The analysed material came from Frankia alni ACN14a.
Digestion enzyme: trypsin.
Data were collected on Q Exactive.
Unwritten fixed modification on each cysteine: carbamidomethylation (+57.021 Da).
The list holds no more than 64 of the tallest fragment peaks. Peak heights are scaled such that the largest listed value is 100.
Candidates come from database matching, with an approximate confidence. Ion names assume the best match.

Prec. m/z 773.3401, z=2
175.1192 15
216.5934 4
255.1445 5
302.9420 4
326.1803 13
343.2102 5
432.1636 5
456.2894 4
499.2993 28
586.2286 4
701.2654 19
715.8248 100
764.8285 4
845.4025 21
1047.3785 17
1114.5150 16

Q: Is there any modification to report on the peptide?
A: The answer is no.

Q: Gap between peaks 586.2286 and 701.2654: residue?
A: A residue mass of 115.0269, that of aspartate (D), matches the observed gap of 115.0368.

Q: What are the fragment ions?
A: 175.1192 [y1], 326.1803 [y3-NH3], 343.2102 [y3], 432.1636 [b3], 499.2993 [y5], 586.2286 [b5], 701.2654 [b6], 715.8248 [y14^2+], 764.8285 [prec-NH3^2+], 845.4025 [y9], 1047.3785 [b10], 1114.5150 [y12]

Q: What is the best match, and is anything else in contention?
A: DCRPGDSGSDGVPAR
Certainty: almost certain, 99%

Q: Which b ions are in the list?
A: b3, b5, b6 and b10.